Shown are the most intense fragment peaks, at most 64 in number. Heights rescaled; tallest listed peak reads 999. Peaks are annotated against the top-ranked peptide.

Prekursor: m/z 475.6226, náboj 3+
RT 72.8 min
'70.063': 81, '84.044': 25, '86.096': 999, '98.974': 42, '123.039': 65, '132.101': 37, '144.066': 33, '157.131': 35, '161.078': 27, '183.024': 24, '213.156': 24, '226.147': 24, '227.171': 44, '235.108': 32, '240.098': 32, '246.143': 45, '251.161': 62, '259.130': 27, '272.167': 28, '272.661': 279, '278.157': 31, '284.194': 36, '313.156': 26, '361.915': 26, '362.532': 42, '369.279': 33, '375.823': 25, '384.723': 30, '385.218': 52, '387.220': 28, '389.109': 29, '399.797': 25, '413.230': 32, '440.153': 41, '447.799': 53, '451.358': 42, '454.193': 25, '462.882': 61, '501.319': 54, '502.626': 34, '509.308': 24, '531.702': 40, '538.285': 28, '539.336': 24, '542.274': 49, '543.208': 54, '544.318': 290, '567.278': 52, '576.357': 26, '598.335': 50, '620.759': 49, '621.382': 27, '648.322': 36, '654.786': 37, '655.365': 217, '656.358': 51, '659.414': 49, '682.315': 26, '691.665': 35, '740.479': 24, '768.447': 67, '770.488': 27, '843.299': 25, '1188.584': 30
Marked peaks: no assignments
Likeliest peptide: no confident match
Observed mass: 1423.846 Da

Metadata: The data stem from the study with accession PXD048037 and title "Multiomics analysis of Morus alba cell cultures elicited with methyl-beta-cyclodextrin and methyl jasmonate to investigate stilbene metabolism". The sample under study is from Morus alba. Sample conditions: material: suspension culture cells; extract: total protein, phenol extraction, tryptic digest. enzyme=trypsin. Mass spectrometer: 6550 iFunnel Q-TOF LC/MS. Fragmentation method: CID.